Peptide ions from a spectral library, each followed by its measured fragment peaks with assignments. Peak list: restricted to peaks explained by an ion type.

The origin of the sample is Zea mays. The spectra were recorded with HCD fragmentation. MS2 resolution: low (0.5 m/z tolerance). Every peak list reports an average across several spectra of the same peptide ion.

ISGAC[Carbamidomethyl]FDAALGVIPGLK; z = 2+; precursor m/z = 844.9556
147.06|70 y1
201.25|78 b2
240.14|146 b3-H2O
258.14|108 b3
301.25|87 a4
317.28|68 y3
414.32|1000 y4
415.32|241 y4 isotope
509.43|65 y5-H2O
527.42|208 y5
528.39|94 y5 isotope
683.55|195 y7
684.59|88 y7 isotope
796.66|142 y8
867.68|121 y9
868.66|72 y9 isotope
938.71|107 y10
1053.71|150 y11
1054.64|103 y11 isotope
1200.79|123 y12
1201.79|107 y12 isotope
1360.90|73 y13
Confidence: 0.99

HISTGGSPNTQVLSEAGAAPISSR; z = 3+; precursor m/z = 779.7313
540.72|163 b11++
559.43|690 y5
560.46|302 y5 isotope
581.61|231 b12-H2O++
590.65|492 b12++
620.42|267 y13-H2O++
630.50|452 y6
631.49|226 y6 isotope
640.46|383 b7
641.46|211 b7 isotope
701.51|221 y7
758.48|1000 y8
759.51|606 y8 isotope
829.59|511 y9
958.59|183 y10
1045.61|423 y11
1080.59|223 b11
1081.55|193 b11 isotope
1158.69|206 y12
1179.67|199 b12
Confidence: 0.99